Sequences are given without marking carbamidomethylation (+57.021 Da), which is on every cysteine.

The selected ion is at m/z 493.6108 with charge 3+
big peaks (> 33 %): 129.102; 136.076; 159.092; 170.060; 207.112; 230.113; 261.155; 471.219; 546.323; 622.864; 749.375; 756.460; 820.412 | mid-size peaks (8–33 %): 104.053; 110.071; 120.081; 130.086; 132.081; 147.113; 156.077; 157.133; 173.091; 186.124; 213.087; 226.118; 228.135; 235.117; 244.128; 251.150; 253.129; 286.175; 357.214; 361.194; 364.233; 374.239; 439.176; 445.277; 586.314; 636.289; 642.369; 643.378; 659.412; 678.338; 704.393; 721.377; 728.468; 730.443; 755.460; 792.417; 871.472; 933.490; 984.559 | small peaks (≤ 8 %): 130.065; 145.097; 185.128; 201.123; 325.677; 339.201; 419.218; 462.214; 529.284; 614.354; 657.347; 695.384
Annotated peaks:
mz,ion
136.076,Imm-Y
129.102,y1-H2O
546.323,y5
207.112,a2
820.412,b8
261.155,y2
749.375,b7
622.864,y12^2
147.113,y1
445.277,y4
659.412,y6
374.239,y3
792.417,a8
721.377,a7
130.086,y1-NH3
704.393,y13^2
157.133,internal-LA-CO
636.289,b6
244.128,y2-NH3
104.053,Imm-M
730.443,y7
173.091,internal-TA
228.135,internal-LN
357.214,y3-NH3
933.490,b9
286.175,internal-ALT
185.128,internal-LA
695.384,y13-H2O^2
145.097,internal-TA-CO
Rank 1: AYGRMGLALTALNK
Est. probability: 99%
Elemental formula: C65H111N19O18S
Precursor mass error: +2.1 ppm
Explained intensity: 57%
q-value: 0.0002
Protein: Small glutamine-rich tetratricopeptide repeat-containing protein beta (SGTB, Q96EQ0)
Position in protein: 155-168
Taxon: Homo sapiens
Observed mass: 1477.811 Da
Order not shown by the fragments: G3-G6

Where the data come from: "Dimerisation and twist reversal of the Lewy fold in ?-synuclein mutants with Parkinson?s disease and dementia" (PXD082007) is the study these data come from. Sample species: Homo sapiens. Sample conditions: material: brain; extract: sarkosyl-insoluble fraction; clinical group: Parkinson's disease; method: label-free LC-MS/MS, Q Exactive Plus. Protease for the digest: trypsin. The peptide ions were fragmented by HCD.